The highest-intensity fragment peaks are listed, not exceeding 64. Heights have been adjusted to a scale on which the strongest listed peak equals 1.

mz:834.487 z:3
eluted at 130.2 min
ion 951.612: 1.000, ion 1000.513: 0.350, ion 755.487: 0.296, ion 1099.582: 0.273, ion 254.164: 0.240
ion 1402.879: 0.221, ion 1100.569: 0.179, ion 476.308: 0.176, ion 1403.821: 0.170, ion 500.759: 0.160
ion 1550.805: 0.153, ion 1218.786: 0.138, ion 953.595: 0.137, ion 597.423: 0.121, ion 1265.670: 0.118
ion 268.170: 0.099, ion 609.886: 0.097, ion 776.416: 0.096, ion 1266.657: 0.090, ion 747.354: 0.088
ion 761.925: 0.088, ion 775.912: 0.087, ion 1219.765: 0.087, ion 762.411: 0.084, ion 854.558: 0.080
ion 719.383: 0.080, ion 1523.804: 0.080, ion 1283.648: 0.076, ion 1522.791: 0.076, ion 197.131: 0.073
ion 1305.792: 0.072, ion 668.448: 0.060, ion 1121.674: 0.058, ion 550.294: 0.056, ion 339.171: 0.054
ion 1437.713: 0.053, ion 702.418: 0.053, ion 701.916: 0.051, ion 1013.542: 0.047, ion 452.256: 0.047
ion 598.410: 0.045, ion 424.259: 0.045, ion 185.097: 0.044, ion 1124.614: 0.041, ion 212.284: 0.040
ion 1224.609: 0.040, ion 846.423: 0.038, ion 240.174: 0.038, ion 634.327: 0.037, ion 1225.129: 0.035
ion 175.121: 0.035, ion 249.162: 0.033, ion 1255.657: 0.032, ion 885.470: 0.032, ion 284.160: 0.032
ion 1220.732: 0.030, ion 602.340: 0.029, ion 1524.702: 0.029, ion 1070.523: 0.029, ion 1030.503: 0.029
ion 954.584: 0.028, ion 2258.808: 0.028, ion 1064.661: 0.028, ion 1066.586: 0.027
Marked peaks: y1 175.121, internal VP 197.131, b2 254.164, internal PGL 268.170, internal VPS 284.160, internal PSPGL 452.256, y9^2 476.308, b9^2 500.759, b10^2 550.294, y5 597.423, b6 602.340, y12^2 609.886, y6 668.448, y14^2 701.916, y14^2 iso1 702.418, b14^2 719.383, y7 755.487, b15^2 775.912, b15^2 iso1 776.416, y8 854.558, b8 885.470, y9 951.612, b9 1000.513, b10 1099.582, y22^2 1124.614, y12 1218.786, b12-H2O 1265.670, b12-NH3 1266.657, b12 1283.648, y13 1305.792, b14 1437.713, b15 1550.805
Top hit: PRPPPGPWDVPSPGLPVSAPILVR
Estimated confidence: near certain
Alternatives: -
PTMs: none | Elemental formula: C118H185N31O29 | Calculated mass: 2500.3954 Da | Intensity explained: 68% | Cleavages seen: 14 of 23 | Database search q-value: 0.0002 | Source protein: Cyclic GMP-AMP synthase (CGAS, Q8N884) | Measured neutral mass: 2500.439 Da | Residues the ladder does not order: P1-R2, P3-G6, P7-W8, P13-G14, P20-V23

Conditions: Biological source: Homo sapiens. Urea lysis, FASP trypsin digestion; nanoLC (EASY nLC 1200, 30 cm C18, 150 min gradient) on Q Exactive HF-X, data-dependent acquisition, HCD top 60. Recorded for this sample: strain: HK-2; material: cells; treatment: sodium oxalate. The sample was digested using trypsin. Fragmentation method: HCD.